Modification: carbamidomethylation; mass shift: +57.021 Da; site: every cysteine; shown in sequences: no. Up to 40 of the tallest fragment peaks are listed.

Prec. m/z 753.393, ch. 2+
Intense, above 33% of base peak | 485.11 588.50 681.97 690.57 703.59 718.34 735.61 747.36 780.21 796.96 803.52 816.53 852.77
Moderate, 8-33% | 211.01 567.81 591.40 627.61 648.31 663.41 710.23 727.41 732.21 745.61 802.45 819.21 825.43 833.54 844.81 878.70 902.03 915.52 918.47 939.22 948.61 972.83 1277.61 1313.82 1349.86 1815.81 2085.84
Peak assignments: 588.50 y4, 703.59 y5 +D, 816.53 y6 +I, 915.52 y7 +V, 972.83 y8 +G, 1349.86 y11 +YDV, 591.40 b6, 690.57 b7 +V, 803.52 b8 +I, 918.47 b9 +D, 1313.82 b12-H2O
Peptide matches:
1. GVYDVGVIDWNIR, probability 99%
Modifications: none | Calculated monoisotopic mass: 1504.7674 Da | Intensity explained: 33% | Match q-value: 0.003 | Measured neutral mass: 1504.771 Da

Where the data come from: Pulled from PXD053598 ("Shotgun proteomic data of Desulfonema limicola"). The material is from Desulfonema limicola str. Jadebusen. Recorded for this sample: strain: Jadebusen; material: cells; extract: whole-cell urea/thiourea lysate, tryptic in-solution digest (shotgun). Digested with trypsin. Acquisition instrument: Bruker Daltonics amaZon series. MS2 resolution: low (0.5 m/z tolerance).